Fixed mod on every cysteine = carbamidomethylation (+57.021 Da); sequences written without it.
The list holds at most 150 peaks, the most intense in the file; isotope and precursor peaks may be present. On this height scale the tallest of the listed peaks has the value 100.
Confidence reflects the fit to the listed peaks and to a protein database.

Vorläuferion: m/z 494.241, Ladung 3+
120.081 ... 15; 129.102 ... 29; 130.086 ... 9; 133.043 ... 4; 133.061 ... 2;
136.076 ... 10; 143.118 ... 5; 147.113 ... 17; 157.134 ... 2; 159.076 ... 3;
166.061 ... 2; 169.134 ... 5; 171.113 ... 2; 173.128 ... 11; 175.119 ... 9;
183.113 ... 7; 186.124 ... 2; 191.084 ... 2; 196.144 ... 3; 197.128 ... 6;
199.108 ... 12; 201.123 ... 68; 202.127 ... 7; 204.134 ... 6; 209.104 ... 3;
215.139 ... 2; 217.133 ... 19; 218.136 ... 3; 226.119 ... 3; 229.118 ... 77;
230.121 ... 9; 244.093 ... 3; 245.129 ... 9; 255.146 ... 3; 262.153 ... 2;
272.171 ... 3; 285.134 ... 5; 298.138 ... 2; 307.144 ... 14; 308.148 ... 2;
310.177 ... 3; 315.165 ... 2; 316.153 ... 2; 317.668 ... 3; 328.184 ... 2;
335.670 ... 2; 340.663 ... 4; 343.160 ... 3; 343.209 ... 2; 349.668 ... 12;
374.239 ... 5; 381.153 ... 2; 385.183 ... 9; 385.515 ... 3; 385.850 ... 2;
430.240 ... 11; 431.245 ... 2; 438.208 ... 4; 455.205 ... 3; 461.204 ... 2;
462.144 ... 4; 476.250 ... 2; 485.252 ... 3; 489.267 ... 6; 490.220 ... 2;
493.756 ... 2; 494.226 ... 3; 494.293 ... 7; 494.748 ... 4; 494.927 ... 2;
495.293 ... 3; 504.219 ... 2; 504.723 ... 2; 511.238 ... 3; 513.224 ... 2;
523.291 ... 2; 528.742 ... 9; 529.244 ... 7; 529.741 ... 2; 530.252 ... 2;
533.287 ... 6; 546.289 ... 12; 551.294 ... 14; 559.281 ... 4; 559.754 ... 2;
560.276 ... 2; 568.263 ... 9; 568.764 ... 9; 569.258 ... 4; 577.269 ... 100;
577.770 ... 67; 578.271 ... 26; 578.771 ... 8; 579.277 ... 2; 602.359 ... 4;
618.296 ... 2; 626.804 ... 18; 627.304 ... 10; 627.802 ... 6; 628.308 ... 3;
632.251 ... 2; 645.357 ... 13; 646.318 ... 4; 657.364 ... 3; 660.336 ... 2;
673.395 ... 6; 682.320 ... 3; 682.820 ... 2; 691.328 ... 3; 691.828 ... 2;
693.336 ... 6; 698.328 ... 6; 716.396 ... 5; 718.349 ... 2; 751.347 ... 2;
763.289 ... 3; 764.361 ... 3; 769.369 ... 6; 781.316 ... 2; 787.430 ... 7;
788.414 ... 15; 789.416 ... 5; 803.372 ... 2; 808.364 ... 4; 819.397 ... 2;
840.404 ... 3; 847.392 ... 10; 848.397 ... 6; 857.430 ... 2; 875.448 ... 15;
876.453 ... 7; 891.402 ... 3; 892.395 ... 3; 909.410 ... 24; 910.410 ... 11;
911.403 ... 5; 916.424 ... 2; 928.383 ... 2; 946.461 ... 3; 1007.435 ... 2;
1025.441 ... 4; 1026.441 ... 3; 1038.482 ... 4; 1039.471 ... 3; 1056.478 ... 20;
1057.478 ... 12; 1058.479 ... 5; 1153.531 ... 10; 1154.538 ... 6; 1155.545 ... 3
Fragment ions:
147.113	y1 +K
307.144	y2 +C
693.336	y5 +RTE
808.364	y6 +D
909.410	y7 +T
455.205	y7++
1056.478	y8 +F
528.742	y8++
1153.531	y9 +P
577.269	y9++
385.183	y9+++
626.804	y10++ +V
691.328	y11++ +E
229.118	b2 +VE
328.184	b3 +V
129.102	y1-H2O
130.086	y1-NH3
891.402	y7-H2O
568.263	y9-H2O++
618.296	y10-NH3++
682.320	y11-H2O++
310.177	b3-H2O
201.123	a2
169.134	int(VP-CO)
197.128	int(VP)
217.133	int(PF-CO)
245.129	int(PF)
461.204	int(PFTD)
718.349	int(PFTDRT)
120.081	immonium F
133.043	immonium C(cam)
202.127	a2 isotope
218.136	int(PF-CO) isotope
230.121	b2 isotope
308.148	y2 isotope
385.515	y9+++ isotope
385.850	y9+++ 2nd isotope
529.244	y8++ isotope
529.741	y8++ 2nd isotope
568.764	y9-H2O++ isotope
577.770	y9++ isotope
578.271	y9++ 2nd isotope
578.771	y9++ 3rd isotope
627.304	y10++ isotope
627.802	y10++ 2nd isotope
628.308	y10++ 3rd isotope
682.820	y11-H2O++ isotope
691.828	y11++ isotope
910.410	y7 isotope
1057.478	y8 isotope
1058.479	y8 2nd isotope
1154.538	y9 isotope
1155.545	y9 2nd isotope
Plausible peptides:
#1 VEVPFTDRTECK	99%
Modifications: only the fixed ones
Calculated mass: 1479.7028 Da
Intensity explained: 63%
Organism: Dicentrarchus labrax
Measured neutral mass: 1479.701 Da
Residues whose order the peaks leave open: R8-E10

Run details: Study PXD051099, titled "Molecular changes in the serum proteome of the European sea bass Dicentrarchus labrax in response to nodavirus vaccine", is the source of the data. Organism: Dicentrarchus labrax. Recorded for this sample: material: blood serum. Protein digestion was performed with trypsin. Analysis was carried out on Orbitrap Exploris 480.